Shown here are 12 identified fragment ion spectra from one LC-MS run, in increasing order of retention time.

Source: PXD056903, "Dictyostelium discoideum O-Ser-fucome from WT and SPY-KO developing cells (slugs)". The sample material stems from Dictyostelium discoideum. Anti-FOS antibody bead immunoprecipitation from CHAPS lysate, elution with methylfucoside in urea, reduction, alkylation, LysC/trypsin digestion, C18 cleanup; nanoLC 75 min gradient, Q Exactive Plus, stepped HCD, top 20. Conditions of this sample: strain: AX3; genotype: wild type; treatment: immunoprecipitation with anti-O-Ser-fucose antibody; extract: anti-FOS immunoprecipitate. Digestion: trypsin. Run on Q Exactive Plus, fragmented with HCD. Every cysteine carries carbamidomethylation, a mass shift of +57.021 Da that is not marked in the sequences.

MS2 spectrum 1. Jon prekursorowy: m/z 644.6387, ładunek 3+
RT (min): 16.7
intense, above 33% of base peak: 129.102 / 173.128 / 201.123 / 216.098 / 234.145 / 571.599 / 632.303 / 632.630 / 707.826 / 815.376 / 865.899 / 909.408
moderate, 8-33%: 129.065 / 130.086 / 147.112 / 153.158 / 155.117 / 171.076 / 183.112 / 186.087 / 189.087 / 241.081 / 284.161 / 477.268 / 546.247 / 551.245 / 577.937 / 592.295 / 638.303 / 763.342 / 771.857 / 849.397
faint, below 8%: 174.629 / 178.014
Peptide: LSTSQEALENEHDKDSK as its M+1 isotope
Confidence: very strong
Competing matches: none close
Monoisotopic mass: 1929.8916 Da
Bonds covered: 10 of 16
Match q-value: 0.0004
Taxon: Dictyostelium discoideum
Residues the ladder does not order: E6-L8, E9-H12, K14-D15
Peak annotations: 129.10 (y1-H2O), 130.09 (y1-NH3), 147.11 (y1), 171.08 (ST-H2O internal), 173.13 (a2), 183.11 (b2-H2O), 189.09 (ST internal), 201.12 (b2), 216.10 (SQ internal), 234.15 (y2), 284.16 (b3-H2O), 477.27 (y4), 551.25 (y9++), 592.30 (y5), 638.30 (p-H2O+++), 707.83 (y12++), 763.34 (y13-NH3++), 771.86 (y13++), 815.38 (y14++), 865.90 (y15++), 909.41 (y16++)

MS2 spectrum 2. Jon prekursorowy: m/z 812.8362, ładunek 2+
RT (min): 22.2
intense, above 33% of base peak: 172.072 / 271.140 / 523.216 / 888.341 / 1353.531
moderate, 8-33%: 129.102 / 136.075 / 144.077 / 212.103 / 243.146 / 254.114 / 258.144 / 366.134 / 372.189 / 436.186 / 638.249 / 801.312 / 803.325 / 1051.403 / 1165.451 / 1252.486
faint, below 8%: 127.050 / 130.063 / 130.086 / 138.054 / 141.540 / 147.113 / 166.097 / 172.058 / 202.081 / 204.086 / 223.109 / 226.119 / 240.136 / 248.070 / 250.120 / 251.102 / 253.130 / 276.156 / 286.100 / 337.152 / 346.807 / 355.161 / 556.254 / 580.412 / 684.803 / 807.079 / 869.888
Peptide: NGVTSNYSYDSCEK as its M+1 isotope
Confidence: very strong
Competing matches: none close
Monoisotopic mass: 1622.6519 Da
Bonds covered: 12 of 13
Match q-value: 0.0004
Taxon: Dictyostelium discoideum
Residues the ladder does not order: N1-G2
Peak annotations: 129.10 (y1-H2O), 130.09 (y1-NH3), 136.08 (immonium Y), 144.08 (a2), 147.11 (y1), 172.07 (b2), 202.08 (SN internal), 223.11 (YS-CO internal), 243.15 (a3), 248.07 (SC internal), 251.10 (YS internal), 253.13 (b3-H2O), 254.11 (b3-NH3), 258.14 (y2-H2O), 271.14 (b3), 276.16 (y2), 355.16 (b4-NH3), 372.19 (b4), 436.19 (y3), 523.22 (y4), 638.25 (y5), 801.31 (y6), 803.33 (p-H2O++), 888.34 (y7), 1051.40 (y8), 1165.45 (y9), 1252.49 (y10), 1353.53 (y11)

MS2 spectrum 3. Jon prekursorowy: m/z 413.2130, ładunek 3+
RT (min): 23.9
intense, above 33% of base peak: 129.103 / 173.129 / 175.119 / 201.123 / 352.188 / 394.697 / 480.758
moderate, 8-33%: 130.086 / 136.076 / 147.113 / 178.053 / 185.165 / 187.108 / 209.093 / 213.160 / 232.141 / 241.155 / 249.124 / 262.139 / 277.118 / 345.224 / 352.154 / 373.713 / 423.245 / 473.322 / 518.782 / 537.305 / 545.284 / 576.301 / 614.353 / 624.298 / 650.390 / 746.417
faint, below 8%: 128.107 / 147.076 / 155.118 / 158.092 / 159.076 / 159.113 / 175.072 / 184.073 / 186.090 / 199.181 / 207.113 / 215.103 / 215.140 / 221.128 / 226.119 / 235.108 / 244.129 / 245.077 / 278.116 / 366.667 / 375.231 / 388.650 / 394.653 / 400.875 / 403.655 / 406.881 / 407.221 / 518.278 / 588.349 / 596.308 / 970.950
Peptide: FEDVSADKLGR as its M+1 isotope
Confidence: very strong
Competing matches: none close
Monoisotopic mass: 1235.6146 Da
Bonds covered: 9 of 10
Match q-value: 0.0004
Taxon: Dictyostelium discoideum
Residues the ladder does not order: S5-A6
Peak annotations: 158.09 (y1-NH3), 175.12 (y1), 232.14 (y2), 249.12 (a2), 277.12 (b2), 345.22 (y3), 373.71 (y7++), 406.88 (p-H2O+++), 423.25 (y8++), 473.32 (y4), 480.76 (y9++), 545.28 (y10++), 588.35 (y5), 746.42 (y7)

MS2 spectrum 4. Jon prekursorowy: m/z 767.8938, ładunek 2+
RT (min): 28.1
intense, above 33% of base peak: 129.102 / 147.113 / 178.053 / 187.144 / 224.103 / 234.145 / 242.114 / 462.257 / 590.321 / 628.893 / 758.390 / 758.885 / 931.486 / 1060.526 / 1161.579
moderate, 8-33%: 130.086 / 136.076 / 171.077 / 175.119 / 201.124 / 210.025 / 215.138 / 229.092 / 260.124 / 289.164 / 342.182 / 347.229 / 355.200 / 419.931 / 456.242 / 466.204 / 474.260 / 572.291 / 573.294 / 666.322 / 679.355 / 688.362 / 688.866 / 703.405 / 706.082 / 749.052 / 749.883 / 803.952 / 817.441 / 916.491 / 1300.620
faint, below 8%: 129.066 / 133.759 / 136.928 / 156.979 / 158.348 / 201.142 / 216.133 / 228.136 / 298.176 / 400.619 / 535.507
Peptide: ASTLTENNIQDISK as its M+1 isotope
Confidence: very strong
Competing matches: none close
Monoisotopic mass: 1532.7682 Da
Bonds covered: 12 of 13
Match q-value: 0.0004
Taxon: Dictyostelium discoideum
Residues the ladder does not order: A1-S2
Peak annotations: 129.10 (y1-H2O), 130.09 (y1-NH3), 147.11 (y1), 187.14 (TL-CO internal), 201.12 (IS internal), 215.14 (TL internal), 216.13 (y2-H2O), 228.14 (NI internal), 229.09 (NN internal), 234.15 (y2), 242.11 (b3-H2O), 260.12 (b3), 347.23 (y3), 355.20 (b4-H2O), 456.24 (b5-H2O), 462.26 (y4), 474.26 (b5), 572.29 (y10-H2O++), 573.29 (y5-NH3), 590.32 (y5), 679.36 (y12-H2O++), 688.36 (y12++), 688.87 (y12++ isotope), 703.41 (y6), 758.39 (p-H2O++), 758.89 (p-NH3++), 817.44 (y7), 931.49 (y8), 1060.53 (y9), 1161.58 (y10), 1300.62 (b12)

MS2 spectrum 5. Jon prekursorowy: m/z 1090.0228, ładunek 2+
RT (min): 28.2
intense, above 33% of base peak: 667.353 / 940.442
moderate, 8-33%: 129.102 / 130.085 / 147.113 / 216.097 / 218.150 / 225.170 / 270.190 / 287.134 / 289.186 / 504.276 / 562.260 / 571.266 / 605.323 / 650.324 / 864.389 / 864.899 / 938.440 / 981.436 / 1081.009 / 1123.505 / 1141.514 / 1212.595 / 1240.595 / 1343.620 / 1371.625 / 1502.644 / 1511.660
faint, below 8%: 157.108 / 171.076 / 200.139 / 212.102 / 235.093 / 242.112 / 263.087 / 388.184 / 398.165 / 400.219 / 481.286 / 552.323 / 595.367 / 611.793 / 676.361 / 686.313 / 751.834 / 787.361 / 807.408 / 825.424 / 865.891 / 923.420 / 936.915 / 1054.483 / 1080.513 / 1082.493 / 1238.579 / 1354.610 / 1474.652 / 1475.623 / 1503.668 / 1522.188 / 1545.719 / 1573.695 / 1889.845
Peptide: RLPNADGTDNSVMMATSQAAK as its M+1 isotope
Confidence: very strong
Competing matches: none close
Monoisotopic mass: 2177.0205 Da
Bonds covered: 16 of 20
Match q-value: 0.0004
Taxon: Dictyostelium discoideum
Residues the ladder does not order: R1-L2, P3-N4, G7-T8, S17-Q18
Peak annotations: 129.10 (y1-H2O), 130.09 (y1-NH3), 147.11 (y1), 200.14 (y2-H2O), 212.10 (PN internal), 216.10 (SQ internal), 218.15 (y2), 235.09 (MM-CO internal), 263.09 (MM internal), 270.19 (b2), 287.13 (SQA internal), 289.19 (y3), 388.18 (ATSQ internal), 398.17 (PNAD internal), 400.22 (y4-NH3), 481.29 (b4), 504.28 (y5), 552.32 (b5), 562.26 (b11-H2O++), 571.27 (b11++), 605.32 (y6), 611.79 (b12-H2O++), 650.32 (b6-NH3), 667.35 (b6), 676.36 (y7), 686.31 (b13++), 751.83 (b14++), 787.36 (b15++), 807.41 (y8), 825.42 (b8), 923.42 (b9-NH3), 936.92 (b18-NH3++), 938.44 (y9), 940.44 (b9), 1054.48 (b10), 1080.51 (p-H2O++), 1081.01 (p-NH3++), 1123.51 (b11-H2O), 1141.51 (b11), 1212.60 (a12), 1238.58 (y12), 1240.60 (b12), 1354.61 (b13-NH3), 1371.63 (b13), 1502.64 (b14), 1511.66 (y15), 1545.72 (a15), 1573.70 (b15), 1889.85 (b18)

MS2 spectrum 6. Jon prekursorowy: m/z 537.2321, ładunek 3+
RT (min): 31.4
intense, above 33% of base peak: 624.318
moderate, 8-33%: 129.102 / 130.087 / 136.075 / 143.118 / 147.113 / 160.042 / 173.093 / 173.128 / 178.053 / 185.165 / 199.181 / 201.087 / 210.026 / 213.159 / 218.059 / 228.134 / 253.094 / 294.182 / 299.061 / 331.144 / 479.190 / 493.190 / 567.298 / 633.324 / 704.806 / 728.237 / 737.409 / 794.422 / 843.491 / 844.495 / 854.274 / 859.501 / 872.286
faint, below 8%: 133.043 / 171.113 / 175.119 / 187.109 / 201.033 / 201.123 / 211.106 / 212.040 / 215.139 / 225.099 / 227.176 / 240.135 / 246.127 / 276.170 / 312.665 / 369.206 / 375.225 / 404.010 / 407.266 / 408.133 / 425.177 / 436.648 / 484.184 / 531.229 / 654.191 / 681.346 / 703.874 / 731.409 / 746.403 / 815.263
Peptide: AEDHCDSGLGCIFK as its M+1 isotope
Confidence: very strong
Competing matches: none close
Monoisotopic mass: 1607.6708 Da
Bonds covered: 9 of 13
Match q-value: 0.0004
Taxon: Dictyostelium discoideum
Residues the ladder does not order: A1-E2, D3-D6
Peak annotations: 129.10 (y1-H2O), 130.09 (y1-NH3), 133.04 (immonium C(cam)), 143.12 (GL-CO internal), 147.11 (y1), 171.11 (GL internal), 173.09 (a2), 201.09 (b2), 218.06 (GC internal), 225.10 (DH-CO internal), 228.13 (GLG internal), 253.09 (DH internal), 276.17 (y2-H2O), 294.18 (y2), 312.67 (y5++), 331.14 (LGC internal), 369.21 (y6++), 407.27 (y3), 408.13 (b7++), 436.65 (b8++), 484.18 (b9-H2O++), 493.19 (b9++), 531.23 (p-NH3+++), 567.30 (y4), 624.32 (y5), 704.81 (y12++), 728.24 (b6), 737.41 (y6), 794.42 (y7), 815.26 (b7), 854.27 (b8-H2O), 872.29 (b8)

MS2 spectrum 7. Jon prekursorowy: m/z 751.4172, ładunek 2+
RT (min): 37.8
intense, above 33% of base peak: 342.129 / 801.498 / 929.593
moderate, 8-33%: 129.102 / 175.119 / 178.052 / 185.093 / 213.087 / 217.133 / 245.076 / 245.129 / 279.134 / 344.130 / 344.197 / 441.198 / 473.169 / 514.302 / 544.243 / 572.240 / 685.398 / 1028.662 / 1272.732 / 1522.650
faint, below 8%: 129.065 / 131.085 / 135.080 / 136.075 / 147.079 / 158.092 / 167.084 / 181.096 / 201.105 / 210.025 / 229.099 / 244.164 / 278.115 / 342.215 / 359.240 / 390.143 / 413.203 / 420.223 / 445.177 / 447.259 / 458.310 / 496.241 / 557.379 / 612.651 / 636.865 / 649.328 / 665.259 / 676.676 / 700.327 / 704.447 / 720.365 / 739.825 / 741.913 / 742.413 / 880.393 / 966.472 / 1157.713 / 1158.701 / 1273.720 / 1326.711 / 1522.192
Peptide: MPDEVKPFVVAIR as its M+1 isotope
Confidence: very strong
Competing matches: none close
Monoisotopic mass: 1499.8170 Da
Bonds covered: 11 of 12
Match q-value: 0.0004
Taxon: Dictyostelium discoideum
Residues the ladder does not order: A11-I12
Peak annotations: 158.09 (y1-NH3), 175.12 (y1), 185.09 (PD-CO internal), 201.11 (a2), 213.09 (PD internal), 217.13 (PF-CO internal), 229.10 (b2), 245.08 (DE internal), 245.13 (PF internal), 342.13 (PDE internal), 342.22 (y3-NH3), 344.13 (b3), 344.20 (PFV internal), 359.24 (y3), 441.20 (PDEV internal), 445.18 (a4), 458.31 (y4), 473.17 (b4), 514.30 (PFVVA internal), 544.24 (a5), 557.38 (y5), 572.24 (b5), 636.87 (y11++), 685.40 (y12++), 700.33 (b6), 704.45 (y6), 741.91 (p-H2O++), 742.41 (p-NH3++), 801.50 (y7), 929.59 (y8), 1028.66 (y9), 1157.71 (y10), 1272.73 (y11), 1326.71 (b12)

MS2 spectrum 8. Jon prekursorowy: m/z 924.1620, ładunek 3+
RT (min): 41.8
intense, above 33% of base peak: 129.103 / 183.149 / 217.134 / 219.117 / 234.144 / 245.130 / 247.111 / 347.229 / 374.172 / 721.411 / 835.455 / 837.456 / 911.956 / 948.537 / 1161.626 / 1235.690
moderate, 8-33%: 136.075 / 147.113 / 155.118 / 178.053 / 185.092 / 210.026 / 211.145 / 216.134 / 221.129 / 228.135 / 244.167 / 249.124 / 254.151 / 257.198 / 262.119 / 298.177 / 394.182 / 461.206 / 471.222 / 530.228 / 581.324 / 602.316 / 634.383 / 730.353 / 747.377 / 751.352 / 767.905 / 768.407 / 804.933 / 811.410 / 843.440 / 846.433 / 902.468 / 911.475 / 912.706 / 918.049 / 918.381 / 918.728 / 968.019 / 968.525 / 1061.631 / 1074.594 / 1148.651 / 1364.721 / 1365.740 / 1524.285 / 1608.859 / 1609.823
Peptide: KKPISSTFNASPFESSIINSSSILSK as its M+1 isotope
Confidence: very strong
Competing matches: none close
Monoisotopic mass: 2768.4596 Da
Bonds covered: 14 of 25
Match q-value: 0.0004
Taxon: Dictyostelium discoideum
Residues the ladder does not order: P3-A10, P12-F13, S21-I23
Peak annotations: 129.10 (b2++), 147.11 (y1), 183.15 (PI-CO internal), 185.09 (SP internal), 211.15 (PI internal), 216.13 (y2-H2O), 217.13 (PF-CO internal), 221.13 (TF-CO internal), 228.14 (IN internal), 234.14 (y2), 245.13 (PF internal), 249.12 (TF internal), 257.20 (b2), 262.12 (FN internal), 298.18 (PIS internal), 347.23 (y3), 374.17 (PFE internal), 461.21 (SPFE internal), 581.32 (b11++), 634.38 (y6), 721.41 (y7), 767.91 (b14++), 768.41 (b14++ isotope), 804.93 (y15++), 811.41 (b15++), 835.46 (y8), 846.43 (b16-NH3++), 902.47 (b17-H2O++), 911.48 (b17++), 948.54 (y9), 968.02 (b18++), 968.53 (b18++ isotope), 1061.63 (y10), 1074.59 (b10), 1148.65 (y11), 1161.63 (b11), 1235.69 (y12), 1364.72 (y13), 1608.86 (y15)

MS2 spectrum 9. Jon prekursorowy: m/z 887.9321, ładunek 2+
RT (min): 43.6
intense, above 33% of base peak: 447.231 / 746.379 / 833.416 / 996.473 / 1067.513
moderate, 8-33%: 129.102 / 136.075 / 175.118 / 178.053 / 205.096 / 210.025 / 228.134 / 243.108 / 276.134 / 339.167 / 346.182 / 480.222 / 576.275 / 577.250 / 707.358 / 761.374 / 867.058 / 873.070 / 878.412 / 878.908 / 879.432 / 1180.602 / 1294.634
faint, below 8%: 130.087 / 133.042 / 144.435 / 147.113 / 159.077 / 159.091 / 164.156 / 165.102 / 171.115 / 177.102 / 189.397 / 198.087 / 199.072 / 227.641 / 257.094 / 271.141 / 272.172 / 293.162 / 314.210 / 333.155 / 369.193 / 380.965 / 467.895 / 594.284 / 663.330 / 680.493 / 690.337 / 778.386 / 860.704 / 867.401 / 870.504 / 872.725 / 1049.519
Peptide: FGFQNLAYSGLETGNR as its M+1 isotope
Confidence: very strong
Competing matches: none close
Monoisotopic mass: 1772.8482 Da
Bonds covered: 11 of 15
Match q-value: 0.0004
Taxon: Dictyostelium discoideum
Residues the ladder does not order: F1-G2, F3-Q4, G10-L11, G14-N15
Peak annotations: 136.08 (immonium Y), 159.08 (TG internal), 171.12 (GL internal), 175.12 (y1), 177.10 (a2), 205.10 (b2), 228.13 (NL internal), 243.11 (QN internal), 276.13 (FQ internal), 333.16 (GFQ internal), 346.18 (y3), 447.23 (y4), 480.22 (b4), 576.28 (y5), 577.25 (b5-NH3), 690.34 (b6-NH3), 707.36 (b6), 746.38 (y7), 761.37 (b7-NH3), 778.39 (b7), 833.42 (y8), 878.41 (p-H2O++), 878.91 (p-NH3++), 996.47 (y9), 1049.52 (y10-H2O), 1067.51 (y10), 1180.60 (y11), 1294.63 (y12)

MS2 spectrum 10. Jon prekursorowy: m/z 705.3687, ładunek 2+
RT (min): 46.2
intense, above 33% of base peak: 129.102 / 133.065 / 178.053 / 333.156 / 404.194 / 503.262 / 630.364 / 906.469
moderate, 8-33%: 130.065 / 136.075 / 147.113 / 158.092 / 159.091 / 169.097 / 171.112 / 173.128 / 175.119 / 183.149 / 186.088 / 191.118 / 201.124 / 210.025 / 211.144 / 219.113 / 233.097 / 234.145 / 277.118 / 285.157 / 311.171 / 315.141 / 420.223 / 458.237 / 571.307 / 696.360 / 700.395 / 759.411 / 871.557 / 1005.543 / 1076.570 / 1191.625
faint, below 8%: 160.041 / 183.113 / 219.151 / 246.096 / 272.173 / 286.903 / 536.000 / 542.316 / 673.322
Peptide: FANAVFEPLWSK as its M+1 isotope
Confidence: very strong
Competing matches: none close
Monoisotopic mass: 1407.7187 Da
Bonds covered: 9 of 11
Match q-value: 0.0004
Taxon: Dictyostelium discoideum
Residues the ladder does not order: F1-A2, P8-L9
Peak annotations: 129.10 (y1-H2O), 147.11 (y1), 158.09 (AN-CO internal), 159.09 (immonium W), 171.11 (AV internal), 183.15 (PL-CO internal), 186.09 (AN internal), 191.12 (a2), 211.14 (PL internal), 219.11 (b2), 234.15 (y2), 277.12 (FE internal), 285.16 (NAV internal), 315.14 (b3-H2O), 333.16 (b3), 404.19 (b4), 420.22 (y3), 503.26 (b5), 630.36 (y5), 696.36 (p-NH3++), 759.41 (y6), 906.47 (y7), 1005.54 (y8), 1076.57 (y9)

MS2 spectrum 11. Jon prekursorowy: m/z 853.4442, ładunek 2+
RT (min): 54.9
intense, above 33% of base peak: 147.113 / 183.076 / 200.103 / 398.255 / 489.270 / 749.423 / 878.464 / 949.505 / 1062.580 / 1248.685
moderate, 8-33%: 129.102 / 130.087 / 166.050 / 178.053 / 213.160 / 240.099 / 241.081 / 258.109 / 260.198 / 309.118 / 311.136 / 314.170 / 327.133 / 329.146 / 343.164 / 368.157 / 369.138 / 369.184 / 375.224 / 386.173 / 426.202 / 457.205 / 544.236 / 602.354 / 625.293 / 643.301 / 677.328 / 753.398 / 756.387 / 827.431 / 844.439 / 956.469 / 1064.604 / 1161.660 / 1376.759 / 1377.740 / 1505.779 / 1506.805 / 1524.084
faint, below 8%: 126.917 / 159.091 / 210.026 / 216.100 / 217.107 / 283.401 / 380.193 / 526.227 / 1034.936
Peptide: AQEQSVLAEFLNDIK as its M+1 isotope
Confidence: very strong
Competing matches: none close
Monoisotopic mass: 1703.8730 Da
Bonds covered: 13 of 14
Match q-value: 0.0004
Taxon: Dictyostelium discoideum
Residues the ladder does not order: A1-Q2
Peak annotations: 129.10 (y1-H2O), 130.09 (y1-NH3), 147.11 (y1), 183.08 (b2-NH3), 200.10 (b2), 213.16 (VL internal), 216.10 (QS internal), 240.10 (QE-H2O internal), 258.11 (QE internal), 260.20 (y2), 311.14 (b3-H2O), 314.17 (LAE internal), 329.15 (b3), 343.16 (LND internal), 375.22 (y3), 457.21 (b4), 489.27 (y4), 526.23 (b5-H2O), 544.24 (b5), 602.35 (y5), 625.29 (b6-H2O), 643.30 (b6), 749.42 (y6), 753.40 (y13++), 756.39 (b7), 827.43 (b8), 844.44 (p-NH3++), 878.46 (y7), 949.51 (y8), 956.47 (b9), 1062.58 (y9), 1161.66 (y10), 1248.69 (y11), 1376.76 (y12), 1505.78 (y13)

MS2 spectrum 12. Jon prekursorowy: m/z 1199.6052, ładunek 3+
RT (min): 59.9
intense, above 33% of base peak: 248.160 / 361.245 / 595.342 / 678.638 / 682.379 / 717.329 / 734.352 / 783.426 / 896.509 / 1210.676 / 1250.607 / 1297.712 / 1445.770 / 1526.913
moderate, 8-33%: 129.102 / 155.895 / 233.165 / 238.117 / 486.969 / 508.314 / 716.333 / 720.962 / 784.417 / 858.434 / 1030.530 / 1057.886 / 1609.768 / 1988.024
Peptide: GGSLFGNTPTGGSLFGSAPTGSSLFSGGSLLTSSFLTK as its M+2 isotope
Confidence: strong
Competing matches: none close
Monoisotopic mass: 3593.7890 Da
Bonds covered: 10 of 37
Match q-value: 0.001
Taxon: Dictyostelium discoideum
Residues the ladder does not order: G1-T8, P9-F25, G27-L30, T37-K38
Peak annotations: 129.10 (y1-H2O), 248.16 (y2), 361.25 (y3), 508.31 (y4), 595.34 (y5), 682.38 (y6), 716.33 (b8-H2O), 717.33 (b8-NH3), 734.35 (b8), 783.43 (y7), 896.51 (y8), 1210.68 (y12), 1297.71 (y13)